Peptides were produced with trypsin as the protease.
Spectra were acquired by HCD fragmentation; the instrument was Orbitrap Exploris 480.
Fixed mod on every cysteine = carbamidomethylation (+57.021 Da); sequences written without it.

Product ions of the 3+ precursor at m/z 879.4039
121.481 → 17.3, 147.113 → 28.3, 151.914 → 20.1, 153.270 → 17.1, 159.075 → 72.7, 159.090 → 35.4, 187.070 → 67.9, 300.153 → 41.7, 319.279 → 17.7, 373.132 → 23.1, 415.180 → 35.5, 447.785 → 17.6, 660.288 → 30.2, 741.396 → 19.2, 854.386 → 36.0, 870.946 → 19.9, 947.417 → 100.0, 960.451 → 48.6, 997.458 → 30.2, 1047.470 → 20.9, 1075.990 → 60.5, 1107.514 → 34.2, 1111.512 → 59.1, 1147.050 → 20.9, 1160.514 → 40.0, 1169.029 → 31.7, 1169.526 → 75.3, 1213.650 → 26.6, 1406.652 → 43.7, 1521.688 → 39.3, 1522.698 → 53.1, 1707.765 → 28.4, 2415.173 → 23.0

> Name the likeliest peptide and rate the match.
1. DAIDAGTVWWDGELFSGRPDWDK (99%)

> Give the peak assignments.
147.113 (y1); 660.288 (y5); 960.451 (y8); 1107.514 (y9); 1406.652 (y12); 1521.688 (y13); 1707.765 (y14); 854.386 (y14 2+); 947.417 (y15 2+); 1047.470 (y17 2+); 1075.990 (y18 2+); 1111.512 (y19 2+); 1169.029 (y20 2+); 187.070 (b2); 300.153 (b3); 415.180 (b4); 1160.514 (y20-NH3 2+); 159.075 (a2); 159.090 (immonium W); 1169.526 (y20 2+ M+1); 1522.698 (y13 M+1)

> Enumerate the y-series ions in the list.
y1, y5, y8, y9, y12, y13, y14, y15, y17, y18, y19 and y20.

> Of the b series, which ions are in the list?
b2, b3 and b4.